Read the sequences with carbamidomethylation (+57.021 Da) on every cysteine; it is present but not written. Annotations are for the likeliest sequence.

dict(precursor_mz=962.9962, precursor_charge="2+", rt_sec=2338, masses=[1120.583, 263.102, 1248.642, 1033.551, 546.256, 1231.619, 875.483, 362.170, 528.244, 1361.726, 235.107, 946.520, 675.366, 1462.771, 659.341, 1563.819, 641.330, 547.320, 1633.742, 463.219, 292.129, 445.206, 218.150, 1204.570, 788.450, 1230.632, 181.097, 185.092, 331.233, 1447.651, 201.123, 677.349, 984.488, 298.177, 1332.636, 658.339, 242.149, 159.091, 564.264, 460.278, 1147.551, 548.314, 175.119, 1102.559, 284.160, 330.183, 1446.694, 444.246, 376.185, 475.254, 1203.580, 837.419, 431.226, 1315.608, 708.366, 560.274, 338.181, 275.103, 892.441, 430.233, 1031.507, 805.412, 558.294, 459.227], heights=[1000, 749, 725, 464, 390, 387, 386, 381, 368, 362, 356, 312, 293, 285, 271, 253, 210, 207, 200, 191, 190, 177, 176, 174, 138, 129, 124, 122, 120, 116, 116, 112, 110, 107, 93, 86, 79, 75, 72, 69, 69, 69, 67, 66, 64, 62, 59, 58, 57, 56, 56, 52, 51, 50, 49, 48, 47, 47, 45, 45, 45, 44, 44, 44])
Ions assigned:
218.15  y2 +AK
331.23  y3 +I
460.28  y4 +E
675.37  y6 +QS
788.45  y7 +I
875.48  y8 +S
946.52  y9 +A
1033.55  y10 +S
1120.58  y11 +S
1248.64  y12 +Q
1361.73  y13 +L
1462.77  y14 +T
1563.82  y15 +T
263.10  b2 +DF
362.17  b3 +V
463.22  b4 +T
564.26  b5 +T
677.35  b6 +L
805.41  b7 +Q
892.44  b8 +S
201.12  y2-NH3
658.34  y6-NH3
1230.63  y12-H2O
1231.62  y12-NH3
445.21  b4-H2O
546.26  b5-H2O
659.34  b6-H2O
235.11  a2
242.15  internal-LQ
444.25  internal-TTLQ
Candidate peptides:
- DFVTTLQSSASIQSEIAK, probability 99%
Formula: C83H137N21O31
Calculated monoisotopic mass: 1923.9789 Da
Share of listed intensity explained: 72%
Bonds covered: 14 of 17
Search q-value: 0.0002
Precursor neutral mass: 1923.978 Da
Residues the ladder does not order: D1-F2, Q13-S14, A17-K18

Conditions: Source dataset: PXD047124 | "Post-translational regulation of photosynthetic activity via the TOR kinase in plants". Sample source (organism): Nicotiana benthamiana. Sample conditions: material: leaf; treatment: biotin labelling; time: 2 h; extract: streptavidin enrichment of biotinylated proteins. Digestion: trypsin. The peptide ions were fragmented by HCD; the mass spectrometer was Q Exactive.